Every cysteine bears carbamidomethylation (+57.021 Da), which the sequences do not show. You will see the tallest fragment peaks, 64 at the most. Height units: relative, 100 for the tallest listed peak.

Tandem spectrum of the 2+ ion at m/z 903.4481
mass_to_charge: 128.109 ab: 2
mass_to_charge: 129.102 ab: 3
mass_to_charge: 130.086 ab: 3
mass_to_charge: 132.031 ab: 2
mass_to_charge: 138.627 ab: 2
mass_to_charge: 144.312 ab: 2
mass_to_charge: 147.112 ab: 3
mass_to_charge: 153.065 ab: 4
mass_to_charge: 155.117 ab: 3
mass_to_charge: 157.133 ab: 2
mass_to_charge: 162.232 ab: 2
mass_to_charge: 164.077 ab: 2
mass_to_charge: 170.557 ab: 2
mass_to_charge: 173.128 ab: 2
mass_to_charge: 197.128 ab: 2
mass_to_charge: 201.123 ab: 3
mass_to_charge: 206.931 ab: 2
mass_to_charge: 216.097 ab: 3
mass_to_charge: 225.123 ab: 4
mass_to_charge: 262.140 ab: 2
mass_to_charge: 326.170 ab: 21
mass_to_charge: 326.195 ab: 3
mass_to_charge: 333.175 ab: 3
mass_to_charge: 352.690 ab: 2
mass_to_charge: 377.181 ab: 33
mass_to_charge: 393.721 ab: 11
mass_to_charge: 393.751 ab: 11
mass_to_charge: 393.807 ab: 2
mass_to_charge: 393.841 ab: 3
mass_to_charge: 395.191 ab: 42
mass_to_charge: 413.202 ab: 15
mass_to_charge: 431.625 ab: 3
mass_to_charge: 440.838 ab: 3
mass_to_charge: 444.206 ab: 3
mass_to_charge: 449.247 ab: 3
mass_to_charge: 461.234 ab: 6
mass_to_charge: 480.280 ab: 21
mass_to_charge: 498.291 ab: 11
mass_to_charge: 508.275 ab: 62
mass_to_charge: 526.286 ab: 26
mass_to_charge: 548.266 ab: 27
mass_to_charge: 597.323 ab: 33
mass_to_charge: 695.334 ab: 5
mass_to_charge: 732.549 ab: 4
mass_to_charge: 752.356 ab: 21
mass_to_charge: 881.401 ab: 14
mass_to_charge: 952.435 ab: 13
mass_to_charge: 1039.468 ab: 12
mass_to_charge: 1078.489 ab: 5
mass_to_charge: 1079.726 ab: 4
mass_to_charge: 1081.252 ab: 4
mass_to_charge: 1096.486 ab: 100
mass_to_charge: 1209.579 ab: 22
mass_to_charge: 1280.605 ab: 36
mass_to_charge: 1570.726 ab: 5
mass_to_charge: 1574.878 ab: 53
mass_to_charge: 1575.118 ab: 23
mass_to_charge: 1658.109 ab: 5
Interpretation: (pyro)-QLTSIAIGSAEGFSQADK - firm
PTMs: cyclisation to pyroglutamate on the N-terminus
Chemical formula: C78H124N20O29
Precursor mass error: -1.5 ppm
Bonds covered: 16 of 17
Measured neutral mass: 1804.882 Da
Peak annotations: 1096.486 (y(11)), 508.275 (b(5)-H2O), 395.191 (b(4)-H2O), 1280.605 (y(13)), 597.323 (b(6)), 548.266 (y(5)), 526.286 (b(5)), 1209.579 (y(12)), 326.170 (b(3)), 752.356 (y(7)), 413.202 (b(4)), 881.401 (y(8)), 952.435 (y(9)), 1039.468 (y(10)), 498.291 (a(5)), 461.234 (y(4)), 695.334 (y(6)), 225.123 (b(2)), 444.206 (y(4)-NH3), 129.102 (y(1)-H2O), 147.112 (y(1)), 130.086 (y(1)-NH3), 216.097 (internal SQ), 333.175 (y(3)), 201.123 (internal SI), 173.128 (internal SI-CO), 262.140 (y(2)), 197.128 (a(2))

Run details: Taxonomy: Schistosoma mansoni. Recorded for this sample: material: esophageal fragment of adult worm; time: adult, 45 days after mouse infection. The proteins were cleaved with trypsin. MS used: Q Exactive HF.